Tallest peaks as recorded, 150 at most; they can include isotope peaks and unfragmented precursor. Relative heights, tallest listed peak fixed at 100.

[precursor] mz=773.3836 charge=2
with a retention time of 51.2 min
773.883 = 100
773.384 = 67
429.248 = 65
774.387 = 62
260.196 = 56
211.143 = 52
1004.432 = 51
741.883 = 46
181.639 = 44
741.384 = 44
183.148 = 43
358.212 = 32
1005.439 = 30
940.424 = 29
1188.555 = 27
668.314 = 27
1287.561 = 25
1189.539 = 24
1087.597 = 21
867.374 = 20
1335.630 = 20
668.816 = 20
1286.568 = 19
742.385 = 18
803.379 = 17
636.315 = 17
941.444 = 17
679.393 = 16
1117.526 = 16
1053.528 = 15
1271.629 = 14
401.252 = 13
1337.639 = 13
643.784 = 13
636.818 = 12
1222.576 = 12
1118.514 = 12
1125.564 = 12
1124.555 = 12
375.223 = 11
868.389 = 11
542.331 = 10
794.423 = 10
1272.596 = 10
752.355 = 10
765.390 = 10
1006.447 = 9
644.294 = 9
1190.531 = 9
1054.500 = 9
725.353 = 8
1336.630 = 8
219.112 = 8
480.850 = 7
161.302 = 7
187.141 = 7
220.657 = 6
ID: PLFAIHDM(ox)TEDLK
Match confidence: 99%
Runners-up: none
Mods: oxidation on M8
Elemental formula: C69H108N16O22S
Theoretical neutral mass: 1544.7545 Da
Error: -1.2 ppm
Species: Saccharomyces cerevisiae
Specificity: one end was not made by the enzyme
Ions assigned: [(260.196, "y2"), (375.223, "y3"), (752.355, "y6"), (867.374, "y7"), (1004.432, "y8"), (1117.526, "y9"), (1188.555, "y10"), (1335.630, "y11"), (668.314, "y11++"), (211.143, "b2"), (358.212, "b3"), (429.248, "b4"), (542.331, "b5"), (679.393, "b6"), (794.423, "b7"), (941.444, "b8"), (1286.568, "b11"), (643.784, "b11++"), (803.379, "y7-CH4SO"), (1124.555, "y10-CH4SO"), (1271.629, "y11-CH4SO"), (636.315, "y11-CH4SO++"), (1222.576, "b11-CH4SO"), (183.148, "a2"), (401.252, "a4"), (741.384, "parent-CH4SO++"), (773.384, "parent++"), (219.112, "internal FA"), (636.818, "y11-CH4SO++ iso1"), (668.816, "y11++ iso1"), (741.883, "parent-CH4SO++ iso1"), (742.385, "parent-CH4SO++ iso2"), (773.883, "parent++ iso1"), (774.387, "parent++ iso2"), (1005.439, "y8 iso1"), (1006.447, "y8 iso2"), (1125.564, "y10-CH4SO iso1"), (1287.561, "b11 iso1"), (1336.630, "y11 iso1"), (1337.639, "y11 iso2")]

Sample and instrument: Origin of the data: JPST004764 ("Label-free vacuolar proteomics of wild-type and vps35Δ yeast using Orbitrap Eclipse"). The analysed material came from Saccharomyces cerevisiae. Experimental condition: strain: BY4741; material: isolated vacuoles; genotype: wild type; time: stationary phase. Protein digestion was performed with trypsin. Instrument: Orbitrap Eclipse, HCD.